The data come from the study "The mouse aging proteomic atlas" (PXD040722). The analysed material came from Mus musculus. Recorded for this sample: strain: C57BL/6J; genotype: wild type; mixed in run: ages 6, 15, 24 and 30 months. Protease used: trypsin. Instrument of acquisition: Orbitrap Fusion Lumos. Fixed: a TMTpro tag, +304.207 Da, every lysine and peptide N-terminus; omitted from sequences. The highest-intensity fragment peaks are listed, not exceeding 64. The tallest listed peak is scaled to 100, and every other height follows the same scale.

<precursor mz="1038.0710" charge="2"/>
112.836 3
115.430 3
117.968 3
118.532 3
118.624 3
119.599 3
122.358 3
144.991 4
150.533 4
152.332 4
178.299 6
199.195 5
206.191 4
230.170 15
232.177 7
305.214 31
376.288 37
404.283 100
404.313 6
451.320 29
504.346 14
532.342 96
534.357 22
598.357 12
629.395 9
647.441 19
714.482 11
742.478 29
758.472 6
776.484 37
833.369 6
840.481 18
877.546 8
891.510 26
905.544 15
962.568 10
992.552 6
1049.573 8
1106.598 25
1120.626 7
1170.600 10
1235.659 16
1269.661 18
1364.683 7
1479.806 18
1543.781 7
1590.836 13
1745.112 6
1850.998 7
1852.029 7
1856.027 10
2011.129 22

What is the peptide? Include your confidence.
- VQPIYGGTN(deam)EIM(ox)K | 99%

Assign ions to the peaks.
305.21 cleaved tag, 376.29 a1, 404.28 b1, 451.32 y1, 504.35 a2, 532.34 b2, 534.36 y2-64, 598.36 y2, 629.40 b3, 647.44 y3-64, 714.48 a4, 742.48 b4, 776.48 y4-64, 840.48 y4, 877.55 a5, 891.51 y5-64, 905.54 b5, 962.57 b6, 992.55 y6-64, 1049.57 y7-64, 1106.60 y8-64, 1120.63 b8, 1170.60 y8, 1235.66 b9, 1269.66 y9-64, 1479.81 y11-64

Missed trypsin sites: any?
None were missed.

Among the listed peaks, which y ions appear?
y1, y2, y4 and y8.